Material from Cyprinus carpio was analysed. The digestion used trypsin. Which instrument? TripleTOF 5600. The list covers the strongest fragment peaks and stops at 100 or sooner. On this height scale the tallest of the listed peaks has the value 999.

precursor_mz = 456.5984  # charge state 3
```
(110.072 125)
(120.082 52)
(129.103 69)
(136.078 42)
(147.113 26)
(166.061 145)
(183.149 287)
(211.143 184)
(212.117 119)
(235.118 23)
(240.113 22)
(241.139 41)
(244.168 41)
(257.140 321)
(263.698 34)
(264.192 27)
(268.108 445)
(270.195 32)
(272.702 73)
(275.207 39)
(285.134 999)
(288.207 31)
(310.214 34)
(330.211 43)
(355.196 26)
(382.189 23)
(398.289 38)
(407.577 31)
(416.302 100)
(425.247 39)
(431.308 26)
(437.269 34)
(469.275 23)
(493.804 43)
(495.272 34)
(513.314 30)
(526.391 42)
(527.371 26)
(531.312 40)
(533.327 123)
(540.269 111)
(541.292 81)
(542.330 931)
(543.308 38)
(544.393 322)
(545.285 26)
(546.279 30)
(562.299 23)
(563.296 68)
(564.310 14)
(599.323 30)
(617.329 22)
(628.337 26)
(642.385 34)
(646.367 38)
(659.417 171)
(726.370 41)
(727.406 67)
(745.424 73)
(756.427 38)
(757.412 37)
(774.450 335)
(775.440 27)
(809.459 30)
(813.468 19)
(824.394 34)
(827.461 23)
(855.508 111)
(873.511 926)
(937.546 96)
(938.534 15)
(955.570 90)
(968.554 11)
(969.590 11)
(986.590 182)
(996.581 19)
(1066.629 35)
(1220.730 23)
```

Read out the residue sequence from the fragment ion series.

The precursor has m/z 456.5984 and charge 3+, which gives a neutral mass of 1366.773 Da.

y ladder (C-terminus first), start = water + proton (19.018):
y1 147.113: +128.095 = K
y2 275.207: +128.094 = K
y3 431.308: +156.101 = R
y4 544.393: +113.085 = L/I
y5 659.417: +115.024 = D
y6 774.450: +115.033 = D
y7 873.511: +99.061 = V
y8 986.590: +113.079 = L/I
The last y ion falls 381.19 short of MH+, which corresponds to an unread stretch

We read the b series from the N-terminus, starting from a proton (1.007):
b2 285.134: +284.127 = perhaps F + H (order unknown)
b3 382.189: +97.055 = P
b4 495.272: +113.083 = L/I
b 824.394: +329.122 = an unread stretch

Reading, N- to C-terminus: <gap 284.127>PLVDDLRKK (unresolved stretches are given as masses). L stands for leucine or isoleucine, which have the same mass.

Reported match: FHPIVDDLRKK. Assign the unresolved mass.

FH accounts for the 284.127 gap (calc. 284.127).
Peptide mass: 1366.772 Da (calculated).

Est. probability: 99%
Fragment assignments: y1 = 147.113, y2 = 275.207, y3 = 431.308, y4 = 544.393, y4^2 = 272.702, y5 = 659.417, y5^2 = 330.211, y6 = 774.450, y7 = 873.511, y7^2 = 437.269, y8 = 986.590, y8^2 = 493.804, y9^2 = 542.330, y10 = 1220.730, y10^3 = 407.577, b2 = 285.134, b3 = 382.189, b4 = 495.272, b7 = 824.394, y1-18 = 129.103, y4-17 = 527.371, y4-17^2 = 264.192, y5-17 = 642.385, y6-18 = 756.427, y6-17 = 757.412, y7-18 = 855.508, y8-17 = 969.590, y9-17 = 1066.629, y9-18^2 = 533.327, a2 = 257.140, internal PI-28 = 183.149, internal PI = 211.143, internal HP = 235.118, internal PIV = 310.214, internal LRK = 398.289, internal DLRK = 513.314, internal PIVDD = 540.269, immonium H = 110.072, immonium F = 120.082